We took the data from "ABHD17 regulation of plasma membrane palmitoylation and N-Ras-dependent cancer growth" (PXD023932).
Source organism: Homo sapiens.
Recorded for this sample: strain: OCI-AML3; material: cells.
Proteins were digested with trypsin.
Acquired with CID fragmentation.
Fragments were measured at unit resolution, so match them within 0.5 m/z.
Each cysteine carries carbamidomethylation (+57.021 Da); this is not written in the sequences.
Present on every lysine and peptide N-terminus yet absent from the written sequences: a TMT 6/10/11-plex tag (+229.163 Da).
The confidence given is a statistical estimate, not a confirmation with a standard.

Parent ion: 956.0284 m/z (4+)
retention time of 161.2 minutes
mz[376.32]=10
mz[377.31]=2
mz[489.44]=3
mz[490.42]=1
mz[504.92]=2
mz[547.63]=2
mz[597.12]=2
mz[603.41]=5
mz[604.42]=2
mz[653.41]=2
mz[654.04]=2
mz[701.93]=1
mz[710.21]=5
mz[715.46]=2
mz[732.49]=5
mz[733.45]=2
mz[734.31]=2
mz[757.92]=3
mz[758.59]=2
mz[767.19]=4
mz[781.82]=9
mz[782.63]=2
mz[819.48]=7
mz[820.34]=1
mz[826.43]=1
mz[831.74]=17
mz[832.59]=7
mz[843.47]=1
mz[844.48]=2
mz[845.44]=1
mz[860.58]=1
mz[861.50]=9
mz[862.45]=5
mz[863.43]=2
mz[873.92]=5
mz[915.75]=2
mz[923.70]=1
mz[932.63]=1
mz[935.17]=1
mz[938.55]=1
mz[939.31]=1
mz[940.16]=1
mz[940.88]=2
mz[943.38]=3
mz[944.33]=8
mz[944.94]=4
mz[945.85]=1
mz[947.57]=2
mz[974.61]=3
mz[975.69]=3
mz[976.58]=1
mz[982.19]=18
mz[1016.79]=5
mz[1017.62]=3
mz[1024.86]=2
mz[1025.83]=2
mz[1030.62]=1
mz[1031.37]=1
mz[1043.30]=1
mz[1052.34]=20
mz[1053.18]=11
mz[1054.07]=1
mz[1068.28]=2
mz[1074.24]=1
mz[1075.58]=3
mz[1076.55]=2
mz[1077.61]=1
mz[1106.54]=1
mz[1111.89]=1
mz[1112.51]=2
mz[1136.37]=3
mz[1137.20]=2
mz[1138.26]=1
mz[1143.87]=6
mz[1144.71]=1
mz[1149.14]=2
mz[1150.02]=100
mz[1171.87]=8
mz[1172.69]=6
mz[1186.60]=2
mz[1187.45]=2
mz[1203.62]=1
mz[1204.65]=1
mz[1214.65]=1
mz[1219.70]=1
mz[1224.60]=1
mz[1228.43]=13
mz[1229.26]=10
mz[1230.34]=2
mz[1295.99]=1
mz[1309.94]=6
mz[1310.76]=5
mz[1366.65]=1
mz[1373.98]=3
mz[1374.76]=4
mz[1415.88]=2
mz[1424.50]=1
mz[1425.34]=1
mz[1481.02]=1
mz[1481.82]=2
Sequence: YIKDDVILNEPSADAPAALYQTIEENIK (prob. 99%)
Molecular formula: C164[13C]12H281N36[15N]3O54; Calculated mass: 3820.0755 Da; Cleavages seen: 15 of 27; Source protein: Integral membrane protein 2B (ITM2B, Q9Y287); Position in protein: 93-120; Species: Homo sapiens; Observed mass: 3820.084 Da
Labelled peaks: 1052.34 b15^2, 831.74 b10^2, 1228.43 b19^2, 376.32 y1, 861.50 y5, 944.33 y15-H2O^2 or y15-NH3^2, 1171.87 b18^2, 1309.94 b20^2, 603.41 y3, 1016.79 b14^2, 862.45 y5 13C, 732.49 y4, 710.21 b8^2, 489.44 y2, 1373.98 b21^2, 974.61 y6, 733.45 y4 13C, 1186.60 y8-NH3, 653.41 b7^2, 844.48 y5-NH3, 604.42 y3 13C, 377.31 y1 13C, 845.44 y5-NH3 13C, 490.42 y2 13C